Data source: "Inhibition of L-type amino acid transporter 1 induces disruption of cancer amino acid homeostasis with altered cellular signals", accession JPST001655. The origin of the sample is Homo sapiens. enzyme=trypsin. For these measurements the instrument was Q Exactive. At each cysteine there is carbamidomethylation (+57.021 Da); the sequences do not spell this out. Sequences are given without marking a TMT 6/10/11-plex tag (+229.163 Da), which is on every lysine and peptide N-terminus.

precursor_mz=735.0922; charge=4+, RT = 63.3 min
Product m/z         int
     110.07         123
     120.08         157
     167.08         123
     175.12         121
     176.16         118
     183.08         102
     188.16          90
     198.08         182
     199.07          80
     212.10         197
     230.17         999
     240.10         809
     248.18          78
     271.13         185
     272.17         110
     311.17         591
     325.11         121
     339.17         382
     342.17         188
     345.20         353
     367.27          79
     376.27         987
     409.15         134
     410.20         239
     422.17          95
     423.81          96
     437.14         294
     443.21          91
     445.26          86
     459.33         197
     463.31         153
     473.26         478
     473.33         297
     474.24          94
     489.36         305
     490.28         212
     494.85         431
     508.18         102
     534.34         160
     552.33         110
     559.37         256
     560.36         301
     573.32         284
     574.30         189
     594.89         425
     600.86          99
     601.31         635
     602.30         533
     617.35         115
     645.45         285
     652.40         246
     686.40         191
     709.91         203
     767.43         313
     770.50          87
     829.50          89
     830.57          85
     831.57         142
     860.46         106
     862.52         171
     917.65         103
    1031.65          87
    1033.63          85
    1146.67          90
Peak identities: tag ion (230.17); b1 (345.20); y2^2 (367.27); y1 (376.27); y3^2 (423.81); a2 (445.26); y4^2 (459.33); b2 (473.26); y5^2 (494.85); y6^2 (559.37); a3 (573.32); y7^2 (594.89); b3 (601.31); y8^2 (652.40); y9^2 (709.91); y10^2 (767.43); y12^2 (860.46); y4 (917.65)
Best candidate: DQQPS(ph)GS(ph)EGEDDDAEAALKK
Chance of being right: 0.99
PTMs: phosphorylation on S5 and phosphorylation on S7
Monoisotopic mass: 2936.3298 Da
Mass error: +3.4 ppm
Intensity explained: 42%
Protein: THUMP domain-containing protein 1 (THUMPD1, Q9NXG2)
Protein's organism: Homo sapiens
Order not shown by the fragments: P4-E8, G9-E10